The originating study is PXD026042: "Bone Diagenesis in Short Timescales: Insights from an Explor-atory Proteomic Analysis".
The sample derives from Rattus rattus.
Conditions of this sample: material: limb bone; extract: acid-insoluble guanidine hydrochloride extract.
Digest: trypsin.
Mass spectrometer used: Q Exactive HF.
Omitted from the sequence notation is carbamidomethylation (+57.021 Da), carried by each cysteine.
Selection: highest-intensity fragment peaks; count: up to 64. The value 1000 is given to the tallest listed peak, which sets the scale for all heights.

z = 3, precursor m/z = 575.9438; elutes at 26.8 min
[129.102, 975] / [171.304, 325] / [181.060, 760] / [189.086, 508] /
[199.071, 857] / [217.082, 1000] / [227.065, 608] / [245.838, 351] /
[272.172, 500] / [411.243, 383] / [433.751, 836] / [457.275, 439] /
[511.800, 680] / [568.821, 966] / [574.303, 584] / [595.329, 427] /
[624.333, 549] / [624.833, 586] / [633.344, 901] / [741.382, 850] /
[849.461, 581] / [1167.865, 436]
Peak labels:
217.082: a2
227.065: b2-H2O
272.172: y2
411.243: y3-NH3
433.751: y6++
511.800: y8++
568.821: y9++
624.333: y10-H2O++
624.833: y10-NH3++
633.344: y10++
741.382: y12++
Proposed sequence: EDSEENGVFKYRPR
Est. probability: 90%
Formula: C74H112N22O26 | Calculated mass: 1724.8118 Da | Matched intensity: 56% | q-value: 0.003 | Measured neutral mass: 1724.810 Da | Cleavage: one end was not made by the enzyme | Order not fixed by the main ion series: E1-D2, S3-E4, G7-V8, F9-R12, P13-R14